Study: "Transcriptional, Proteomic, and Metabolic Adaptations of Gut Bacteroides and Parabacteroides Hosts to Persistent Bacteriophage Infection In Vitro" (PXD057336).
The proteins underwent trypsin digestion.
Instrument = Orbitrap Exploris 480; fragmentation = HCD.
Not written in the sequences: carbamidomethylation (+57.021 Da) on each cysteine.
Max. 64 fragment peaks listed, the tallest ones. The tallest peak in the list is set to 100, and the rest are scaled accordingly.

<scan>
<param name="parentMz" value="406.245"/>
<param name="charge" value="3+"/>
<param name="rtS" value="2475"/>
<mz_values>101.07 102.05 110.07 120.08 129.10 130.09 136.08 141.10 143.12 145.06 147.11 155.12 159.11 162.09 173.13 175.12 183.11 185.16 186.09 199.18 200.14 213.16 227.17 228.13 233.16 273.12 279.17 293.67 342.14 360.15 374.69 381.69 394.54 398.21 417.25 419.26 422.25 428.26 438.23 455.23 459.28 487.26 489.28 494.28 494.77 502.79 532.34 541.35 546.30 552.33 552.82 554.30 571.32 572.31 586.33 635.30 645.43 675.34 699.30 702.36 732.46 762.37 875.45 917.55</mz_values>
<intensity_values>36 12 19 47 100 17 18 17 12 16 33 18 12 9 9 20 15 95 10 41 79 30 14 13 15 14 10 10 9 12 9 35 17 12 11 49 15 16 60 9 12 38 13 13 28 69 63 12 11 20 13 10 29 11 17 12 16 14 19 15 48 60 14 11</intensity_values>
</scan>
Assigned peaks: 147.11 [y1+ +K], 419.26 [y4+ +GSK], 532.34 [y5+ +I], 645.43 [y6+ +I], 732.46 [y7+ +S], 917.55 [y9+ +GQ], 459.28 [y9++], 502.79 [y10++ +S], 552.33 [y11++ +V], 213.16 [b2+ +IV], 572.31 [b6+], 129.10 [y1-H2O+], 130.09 [y1-NH3+], 422.25 [y8-NH3++], 494.28 [y10-NH3++], 554.30 [b6-H2O+], 185.16 [a2+], 360.15 [SGQS internal], 101.07 [imm Q]
Candidate: IVSGQSIIGSKK
Match confidence: 99%
Mods: none
Monoisotopic mass: 1215.7187 Da
Backbone bonds with an ion: 8 of 11
Residues whose order the peaks leave open: G4-Q5, G9-K11
Likely also present: NIILSEENRK, 3+, precursor 405.89. Ions: 228.13 [b2+], 417.25 [y3+], 546.30 [y4+], 762.37 [y6+], 875.45 [y7+]